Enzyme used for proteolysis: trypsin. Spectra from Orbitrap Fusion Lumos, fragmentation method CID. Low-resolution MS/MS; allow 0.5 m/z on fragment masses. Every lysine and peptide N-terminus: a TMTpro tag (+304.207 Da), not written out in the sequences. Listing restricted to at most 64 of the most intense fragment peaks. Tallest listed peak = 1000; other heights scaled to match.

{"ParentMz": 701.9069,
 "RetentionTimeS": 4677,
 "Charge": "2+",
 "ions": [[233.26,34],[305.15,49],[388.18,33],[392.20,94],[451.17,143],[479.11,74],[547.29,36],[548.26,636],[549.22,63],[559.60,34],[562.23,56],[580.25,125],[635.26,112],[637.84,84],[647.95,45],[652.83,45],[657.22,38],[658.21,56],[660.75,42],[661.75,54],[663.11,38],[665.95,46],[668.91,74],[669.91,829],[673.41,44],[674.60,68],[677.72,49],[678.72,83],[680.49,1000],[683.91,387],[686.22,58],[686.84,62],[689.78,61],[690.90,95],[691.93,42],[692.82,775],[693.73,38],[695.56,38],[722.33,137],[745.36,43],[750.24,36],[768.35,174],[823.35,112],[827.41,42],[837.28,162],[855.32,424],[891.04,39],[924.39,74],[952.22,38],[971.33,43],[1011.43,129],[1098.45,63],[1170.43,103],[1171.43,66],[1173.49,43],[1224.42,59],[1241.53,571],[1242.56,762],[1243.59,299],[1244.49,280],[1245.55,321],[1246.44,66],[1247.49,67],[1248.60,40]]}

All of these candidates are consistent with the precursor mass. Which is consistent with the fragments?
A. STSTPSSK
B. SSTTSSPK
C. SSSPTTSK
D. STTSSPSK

Best fit: B
b and y ions that find a matching peak: 7 for A, 13 for B, 8 for C and 7 for D.

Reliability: confident, 99%
Explained peaks: 692.82 [prec-H2O²⁺], 548.26 [y2], 855.32 [b6], 768.35 [b5], 837.28 [b6-H2O], 451.17 [y1 or a2], 722.33 [y4], 1011.43 [y7], 580.25 [b3], 635.26 [y3], 823.35 [y5], 392.20 [b1], 479.11 [b2], 549.22 [y2 isotope], 562.23 [b3-H2O], 827.41 [a6], 750.24 [b5-H2O]